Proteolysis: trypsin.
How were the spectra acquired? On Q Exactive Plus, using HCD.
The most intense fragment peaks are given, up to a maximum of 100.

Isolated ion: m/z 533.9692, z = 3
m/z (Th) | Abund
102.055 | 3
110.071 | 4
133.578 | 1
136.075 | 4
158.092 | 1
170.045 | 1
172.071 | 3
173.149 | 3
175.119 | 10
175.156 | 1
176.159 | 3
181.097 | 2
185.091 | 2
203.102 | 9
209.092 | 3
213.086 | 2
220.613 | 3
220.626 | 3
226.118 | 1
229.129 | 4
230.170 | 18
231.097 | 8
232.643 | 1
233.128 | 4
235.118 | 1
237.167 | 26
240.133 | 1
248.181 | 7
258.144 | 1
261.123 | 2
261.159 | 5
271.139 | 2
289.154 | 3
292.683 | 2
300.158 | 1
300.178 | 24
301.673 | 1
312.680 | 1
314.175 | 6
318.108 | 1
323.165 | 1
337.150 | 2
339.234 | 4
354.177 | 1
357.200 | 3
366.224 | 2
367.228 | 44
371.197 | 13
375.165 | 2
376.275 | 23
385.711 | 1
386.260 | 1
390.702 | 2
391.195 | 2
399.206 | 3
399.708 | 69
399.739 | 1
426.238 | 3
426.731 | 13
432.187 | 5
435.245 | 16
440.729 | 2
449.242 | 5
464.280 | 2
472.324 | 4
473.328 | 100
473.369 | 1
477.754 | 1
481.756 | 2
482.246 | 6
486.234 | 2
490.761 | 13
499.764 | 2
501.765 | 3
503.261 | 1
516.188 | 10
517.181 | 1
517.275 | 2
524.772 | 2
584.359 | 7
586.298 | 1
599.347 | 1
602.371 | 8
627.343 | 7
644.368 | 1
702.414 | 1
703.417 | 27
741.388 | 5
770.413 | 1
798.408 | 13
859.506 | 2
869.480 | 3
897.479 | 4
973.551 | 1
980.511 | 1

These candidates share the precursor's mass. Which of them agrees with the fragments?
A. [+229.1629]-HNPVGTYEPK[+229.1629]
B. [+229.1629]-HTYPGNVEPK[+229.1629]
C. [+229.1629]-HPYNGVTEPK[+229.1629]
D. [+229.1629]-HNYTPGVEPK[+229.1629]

C
Counting the matched b and y ions gives 6 for A, 6 for B, 19 for C and 6 for D.

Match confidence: high, 99%
Peaks accounted for: 473.328 is y2; 399.708 is b5++; 367.228 is b1; 703.417 is y4; 237.167 is y2++; 376.275 is y1; 230.170 is tag ion; 371.197 is b4++; 798.408 is b5; 490.761 is b7-H2O++; 203.102 is int TE-CO; 231.097 is int TE; 602.371 is y3; 627.343 is b3; 584.359 is y3-H2O; 314.175 is b3++; 432.187 is int PYNG; 449.242 is b6++; 741.388 is b4; 339.234 is a1; 897.479 is b6; 110.071 is immonium H; 233.128 is int PY-CO; 136.075 is immonium Y; 172.071 is int NG; 102.055 is immonium E; 869.480 is a6; 375.165 is int PYN; 261.123 is int PY; 390.702 is b5-H2O++; 859.506 is y6; 440.729 is b6-NH3++; 464.280 is b2; 292.683 is y3-H2O++; 271.139 is int NGV; 213.086 is int TE-H2O; 391.195 is b5-NH3++; 499.764 is b7++; 240.133 is int GVT-H2O; 232.643 is b2++; 980.511 is b7-H2O; 973.551 is y7; 599.347 is a3; 258.144 is int GVT; 770.413 is a5